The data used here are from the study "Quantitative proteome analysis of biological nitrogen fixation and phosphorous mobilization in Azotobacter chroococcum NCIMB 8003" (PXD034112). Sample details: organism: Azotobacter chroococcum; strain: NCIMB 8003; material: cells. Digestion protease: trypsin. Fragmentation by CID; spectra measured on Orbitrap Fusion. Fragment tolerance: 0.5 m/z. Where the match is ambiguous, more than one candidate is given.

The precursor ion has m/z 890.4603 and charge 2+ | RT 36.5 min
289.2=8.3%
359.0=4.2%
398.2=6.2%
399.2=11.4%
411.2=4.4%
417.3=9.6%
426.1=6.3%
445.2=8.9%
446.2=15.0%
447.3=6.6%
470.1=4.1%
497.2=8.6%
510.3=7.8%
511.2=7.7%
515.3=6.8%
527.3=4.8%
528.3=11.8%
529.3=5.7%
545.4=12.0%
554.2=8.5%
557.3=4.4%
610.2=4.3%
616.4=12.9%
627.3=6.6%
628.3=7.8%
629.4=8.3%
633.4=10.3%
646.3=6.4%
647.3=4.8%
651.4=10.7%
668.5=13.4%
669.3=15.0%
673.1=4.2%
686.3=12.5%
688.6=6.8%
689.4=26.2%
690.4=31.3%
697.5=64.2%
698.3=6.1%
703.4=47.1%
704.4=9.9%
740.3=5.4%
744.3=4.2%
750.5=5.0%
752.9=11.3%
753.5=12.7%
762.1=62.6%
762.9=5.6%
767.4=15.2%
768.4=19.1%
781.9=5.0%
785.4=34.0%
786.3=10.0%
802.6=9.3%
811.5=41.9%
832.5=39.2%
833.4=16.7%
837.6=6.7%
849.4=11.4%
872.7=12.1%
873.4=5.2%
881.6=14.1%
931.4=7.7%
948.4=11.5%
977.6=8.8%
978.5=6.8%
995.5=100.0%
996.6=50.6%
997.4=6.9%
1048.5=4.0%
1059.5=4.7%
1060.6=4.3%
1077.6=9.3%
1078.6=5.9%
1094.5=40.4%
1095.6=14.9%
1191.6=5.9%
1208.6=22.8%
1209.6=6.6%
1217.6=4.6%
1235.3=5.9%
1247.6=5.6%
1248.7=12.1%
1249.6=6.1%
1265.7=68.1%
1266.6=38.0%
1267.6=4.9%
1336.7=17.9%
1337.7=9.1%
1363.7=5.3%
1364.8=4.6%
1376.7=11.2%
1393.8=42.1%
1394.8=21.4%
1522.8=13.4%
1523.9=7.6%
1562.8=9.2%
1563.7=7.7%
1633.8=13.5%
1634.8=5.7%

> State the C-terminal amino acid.
Lysine (K).

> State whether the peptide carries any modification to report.
No, nothing to report.

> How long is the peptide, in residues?
A total of 18 residues.

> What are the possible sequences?
SAVEGAGNVYESAQKAAK
Confidence: almost certain
Other possibilities: none found

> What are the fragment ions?
y3 (289.2), y4 (417.3), y5 (545.4), y6 (616.4), y7 (703.4), y8 (832.5), y9 (995.5), y10 (1094.5), y11 (1208.6), y12 (1265.7), y12^2 (633.4), y13 (1336.7), y14 (1393.8), y14^2 (697.5), y15 (1522.8), y15^2 (762.1), y16^2 (811.5), b6 (515.3), b8 (686.3), b9 (785.4), b10 (948.4), b14 (1363.7), b16 (1562.8), b17 (1633.8), y5-18 (527.3), y5-17 (528.3), y9-18 (977.6), y11-17 (1191.6), y12-18 (1247.6), y12-17 (1248.7), y14-17 (1376.7), y15-18^2 (752.9), y16-18^2 (802.6), b5-18 (426.1), b6-18 (497.2), b7-18 (554.2), b8-17 (669.3), b9-18 (767.4), b9-17 (768.4), b10-17 (931.4), b11-18 (1059.5), b13-18 (1217.6), b11 or y10-17 (1077.6), precursor-18^2 (881.6), y7 isotope (704.4), b9 isotope (786.3), y8 isotope (833.4), y9 isotope (996.6), y10 isotope (1095.6), y11 isotope (1209.6), y12-17 isotope (1249.6), y12 isotope (1266.6), y13 isotope (1337.7), b14 isotope (1364.8), y14 isotope (1394.8), y15 isotope (1523.9), b16 isotope (1563.7), b17 isotope (1634.8)

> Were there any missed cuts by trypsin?
Yes; the enzyme missed 1, after K15.

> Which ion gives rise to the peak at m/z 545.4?
The ion at m/z 545.4 is y5, corresponding to the last 5 residues (QKAAK), charge 1+.

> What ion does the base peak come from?
At m/z 995.5: y9, corresponding to the last 9 residues (YESAQKAAK), charge 1+.